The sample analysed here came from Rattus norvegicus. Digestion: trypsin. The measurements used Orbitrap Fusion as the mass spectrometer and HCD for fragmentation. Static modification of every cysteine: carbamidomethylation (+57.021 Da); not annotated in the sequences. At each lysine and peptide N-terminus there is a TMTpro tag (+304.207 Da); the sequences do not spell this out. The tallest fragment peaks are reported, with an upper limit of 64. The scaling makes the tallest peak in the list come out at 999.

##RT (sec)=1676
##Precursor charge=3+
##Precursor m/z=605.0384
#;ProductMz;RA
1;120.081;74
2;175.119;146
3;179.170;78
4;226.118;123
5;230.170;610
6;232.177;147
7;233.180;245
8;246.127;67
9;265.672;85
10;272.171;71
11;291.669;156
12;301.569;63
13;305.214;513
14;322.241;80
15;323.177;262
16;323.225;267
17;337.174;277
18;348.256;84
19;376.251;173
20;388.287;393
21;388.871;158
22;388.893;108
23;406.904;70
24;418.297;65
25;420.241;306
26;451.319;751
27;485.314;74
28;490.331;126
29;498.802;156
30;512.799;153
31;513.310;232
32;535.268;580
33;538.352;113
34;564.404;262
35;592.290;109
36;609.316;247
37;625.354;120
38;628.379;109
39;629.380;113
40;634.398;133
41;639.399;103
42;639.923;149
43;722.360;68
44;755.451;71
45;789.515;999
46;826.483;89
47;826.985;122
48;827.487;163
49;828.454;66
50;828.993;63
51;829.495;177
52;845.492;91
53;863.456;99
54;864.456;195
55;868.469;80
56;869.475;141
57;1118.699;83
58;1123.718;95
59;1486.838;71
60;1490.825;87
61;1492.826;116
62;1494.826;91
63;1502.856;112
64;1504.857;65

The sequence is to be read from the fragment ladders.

The neutral mass of the precursor (m/z 605.0384, 3+) is 1812.093 Da.

y series, read from the C-terminus, starting from water plus a proton (19.018):
y1 451.319: +432.301 = K(+304.21)
y2 564.404: +113.085 = L/I
y4 789.515: +225.111 = a gap that could be P + Q
The gap from the last y ion to the whole peptide (MH+) is 1023.59, which corresponds to a gap that this step does not resolve

From the N-terminus, the b series, with one proton (1.007) as its origin:
b1 420.241: +419.234 = D with the terminal +304.21
b2 535.268: +115.027 = D
b3 592.290: +57.022 = G

Across the two ladders, b 592.290 to the complement of y 789.515: 432.30 = K(+304.21)

What the steps support is DDGK[225.111 Da]LK; they leave the rest open. Each L may be isoleucine.

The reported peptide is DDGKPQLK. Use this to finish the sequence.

Gap 225.111 -> PQ (225.111)
Its calculated mass is 1812.093 Da, and the precursor gives 1812.093.

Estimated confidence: confident
Assignments:
305.214: cleaved tag
420.241: b1+
451.319: y1+
512.799: b4++
535.268: b2+
564.404: y2+
592.290: b3+
625.354: b6++
639.923: y6++
789.515: y4+